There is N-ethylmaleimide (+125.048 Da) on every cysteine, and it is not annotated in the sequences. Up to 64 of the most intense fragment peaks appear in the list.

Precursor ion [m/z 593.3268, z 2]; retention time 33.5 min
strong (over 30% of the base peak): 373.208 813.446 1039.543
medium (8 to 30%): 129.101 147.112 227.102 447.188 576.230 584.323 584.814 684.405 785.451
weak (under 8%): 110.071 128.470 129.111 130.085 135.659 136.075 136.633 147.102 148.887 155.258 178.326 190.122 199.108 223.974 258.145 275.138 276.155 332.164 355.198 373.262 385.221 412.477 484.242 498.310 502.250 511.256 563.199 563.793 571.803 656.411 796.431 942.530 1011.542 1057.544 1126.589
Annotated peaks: 129.101 y_1-H2O, 130.085 y_1-NH3, 147.112 y_1, 199.108 internal EP-CO, 227.102 internal EP, 258.145 y_2-H2O, 276.155 y_2, 355.198 y_3-H2O, 373.208 y_3, 385.221 b_3, 484.242 y_4-H2O, 502.250 y_4, 584.323 precursor-H2O^2+, 584.814 precursor-NH3^2+, 656.411 a_6, 684.405 b_6, 785.451 a_7, 813.446 b_7, 1011.542 y_9-H2O, 1039.543 b_9
ID: RVELSVEPEK
Conf.: secure, 99%
Chemical formula: C51H88N14O18 | Calculated mass: 1184.6401 Da | Mass error: -0.9 ppm | Matched intensity: 77%

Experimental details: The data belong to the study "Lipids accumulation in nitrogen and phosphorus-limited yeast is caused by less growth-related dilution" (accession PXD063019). The study's record names Yarrowia lipolytica and Rhodotorula toruloides. Sample details: strain: IFO0880; material: cells; method: label-free data-dependent acquisition, Orbitrap Fusion Lumos. Enzymatic digestion was performed using trypsin. Peptides were fragmented with HCD.